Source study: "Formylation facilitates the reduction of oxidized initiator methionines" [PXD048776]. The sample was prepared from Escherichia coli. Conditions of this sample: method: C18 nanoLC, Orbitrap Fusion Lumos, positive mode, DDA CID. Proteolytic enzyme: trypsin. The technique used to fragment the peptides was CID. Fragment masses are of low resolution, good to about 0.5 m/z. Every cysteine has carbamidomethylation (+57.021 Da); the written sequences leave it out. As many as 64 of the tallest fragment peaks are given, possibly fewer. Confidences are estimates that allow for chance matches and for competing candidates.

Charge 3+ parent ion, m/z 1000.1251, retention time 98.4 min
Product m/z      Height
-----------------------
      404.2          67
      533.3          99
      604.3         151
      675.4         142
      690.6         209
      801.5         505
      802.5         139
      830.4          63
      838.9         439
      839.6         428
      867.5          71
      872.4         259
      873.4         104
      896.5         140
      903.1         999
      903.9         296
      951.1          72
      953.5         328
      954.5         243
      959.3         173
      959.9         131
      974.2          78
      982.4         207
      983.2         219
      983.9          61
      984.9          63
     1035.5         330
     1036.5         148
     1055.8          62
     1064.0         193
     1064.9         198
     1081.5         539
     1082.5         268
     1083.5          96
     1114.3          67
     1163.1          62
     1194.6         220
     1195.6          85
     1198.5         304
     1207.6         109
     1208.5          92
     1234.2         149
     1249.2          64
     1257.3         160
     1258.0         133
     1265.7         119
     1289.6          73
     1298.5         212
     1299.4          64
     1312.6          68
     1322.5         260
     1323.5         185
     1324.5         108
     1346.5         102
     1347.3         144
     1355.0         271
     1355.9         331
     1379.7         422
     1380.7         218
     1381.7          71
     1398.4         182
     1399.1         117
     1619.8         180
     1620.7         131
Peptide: M[Oxidation]AAPVGDDVYGDDPTVNALQDYAAELSGK (prob. 99%)
Error: -0.5 ppm
Intensity explained: 67%
Bonds covered: 15 of 28
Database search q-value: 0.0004
Protein match: Low specificity L-threonine aldolase (ltaE, P58319)
Protein positions: 21-49
Protein's organism: Escherichia coli
Peptide ends: one end was not made by the enzyme
Order not shown by the fragments: M1-V5, G6-V9, G11-D12, P14-V16, D21-Y22, L26-S27, G28-K29
Peaks accounted for: 404.2 y4, 533.3 y5, 604.3 y6, 675.4 y7, 690.6 y13(2+), 801.5 b16-18(2+), 838.9 y16(2+), 867.5 b17(2+), 872.4 b9, 873.4 b9+i, 896.5 y17(2+), 903.1 b18(2+), 953.5 y9, 954.5 y9+i, 959.9 b19(2+), 982.4 y19(2+), 1035.5 b10, 1036.5 b10+i, 1064.0 y20(2+), 1081.5 y10, 1082.5 y10+i, 1194.6 y11, 1195.6 y11+i, 1207.6 b12, 1208.5 b12+i, 1257.3 y24(2+), 1265.7 y12, 1322.5 b13, 1323.5 b13+i, 1355.0 b26(2+) or y26(2+), 1379.7 y13, 1380.7 y13+i, 1398.4 b27(2+), 1619.8 b16, 1620.7 b16+i